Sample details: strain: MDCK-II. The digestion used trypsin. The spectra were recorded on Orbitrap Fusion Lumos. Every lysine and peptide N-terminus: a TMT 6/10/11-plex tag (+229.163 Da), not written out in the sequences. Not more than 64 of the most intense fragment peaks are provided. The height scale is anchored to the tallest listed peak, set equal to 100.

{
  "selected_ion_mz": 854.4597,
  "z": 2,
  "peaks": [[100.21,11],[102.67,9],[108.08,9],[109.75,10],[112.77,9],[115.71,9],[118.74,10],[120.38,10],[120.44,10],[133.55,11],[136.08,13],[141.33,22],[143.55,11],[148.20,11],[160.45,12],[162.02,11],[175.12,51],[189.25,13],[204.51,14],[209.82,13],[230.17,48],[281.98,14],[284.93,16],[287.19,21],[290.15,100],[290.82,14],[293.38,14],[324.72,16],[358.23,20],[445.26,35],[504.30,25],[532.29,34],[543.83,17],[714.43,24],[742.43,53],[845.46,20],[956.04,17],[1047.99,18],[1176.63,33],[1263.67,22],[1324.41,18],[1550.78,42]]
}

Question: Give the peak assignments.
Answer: y2 (290.15), b6 (742.43), y1 (175.12), cleaved tag (230.17), b3 (445.26), b4 (532.29), y10 (1176.63), a4 (504.30), a6 (714.43), y11 (1263.67), b1 (287.19), parent-H2O++ (845.46), b2 (358.23)

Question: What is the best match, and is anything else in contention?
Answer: GASSPLITVFTDDR
Certainty: 0.99

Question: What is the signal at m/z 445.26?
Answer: The signal at m/z 445.26 is annotated b3: the first 3 residues (GAS), charge 1+.

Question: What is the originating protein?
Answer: Prealbumin-like fold domain-containing protein (LOC489992, A0A8C0RMM5), residues 825 to 838.

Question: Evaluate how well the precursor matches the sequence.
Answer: Theoretical m/z 854.4594; mass error +0.4 ppm.

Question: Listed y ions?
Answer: y1, y2, y10 and y11.